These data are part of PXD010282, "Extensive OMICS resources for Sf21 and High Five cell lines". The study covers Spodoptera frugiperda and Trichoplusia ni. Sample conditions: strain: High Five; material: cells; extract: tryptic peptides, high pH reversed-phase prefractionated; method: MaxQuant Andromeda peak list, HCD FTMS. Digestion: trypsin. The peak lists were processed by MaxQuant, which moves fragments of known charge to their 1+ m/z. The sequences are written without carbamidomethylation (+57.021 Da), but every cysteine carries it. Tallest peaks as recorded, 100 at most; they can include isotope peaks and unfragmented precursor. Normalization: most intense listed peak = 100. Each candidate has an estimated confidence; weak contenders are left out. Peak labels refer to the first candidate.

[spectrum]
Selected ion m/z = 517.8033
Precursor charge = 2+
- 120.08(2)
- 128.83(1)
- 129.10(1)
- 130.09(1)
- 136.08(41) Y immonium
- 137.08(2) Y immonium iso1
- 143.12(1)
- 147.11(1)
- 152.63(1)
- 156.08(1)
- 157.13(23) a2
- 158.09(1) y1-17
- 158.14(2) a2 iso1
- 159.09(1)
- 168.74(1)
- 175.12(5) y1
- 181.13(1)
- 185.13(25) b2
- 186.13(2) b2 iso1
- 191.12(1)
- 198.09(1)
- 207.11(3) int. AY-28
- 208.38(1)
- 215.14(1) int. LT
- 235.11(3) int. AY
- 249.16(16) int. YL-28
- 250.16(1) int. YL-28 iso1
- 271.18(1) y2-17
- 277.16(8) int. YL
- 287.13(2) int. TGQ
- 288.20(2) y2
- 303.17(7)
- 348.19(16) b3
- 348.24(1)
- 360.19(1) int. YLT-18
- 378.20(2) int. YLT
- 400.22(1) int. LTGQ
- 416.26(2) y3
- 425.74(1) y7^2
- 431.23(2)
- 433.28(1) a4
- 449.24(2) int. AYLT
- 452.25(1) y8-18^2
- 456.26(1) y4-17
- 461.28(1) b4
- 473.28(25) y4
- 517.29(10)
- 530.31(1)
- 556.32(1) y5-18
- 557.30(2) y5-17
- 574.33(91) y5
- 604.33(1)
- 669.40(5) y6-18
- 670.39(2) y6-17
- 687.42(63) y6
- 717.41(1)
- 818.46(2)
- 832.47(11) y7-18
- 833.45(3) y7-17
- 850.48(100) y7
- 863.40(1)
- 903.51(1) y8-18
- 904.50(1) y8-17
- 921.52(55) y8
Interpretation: IAYLTGQIR
Estimated probability: 99%
Alternative assignments: none in contention
Mods: none; Chemical formula: C47H79N13O13; Precursor mass error: +0.0 ppm; Share of listed intensity explained: 94%; Bond coverage: 8 of 8; Protein: Small ribosomal subunit protein uS15m (LOC113494267, A0A7E5VJ66); Position in protein: 108-116; Measured neutral mass: 1033.592 Da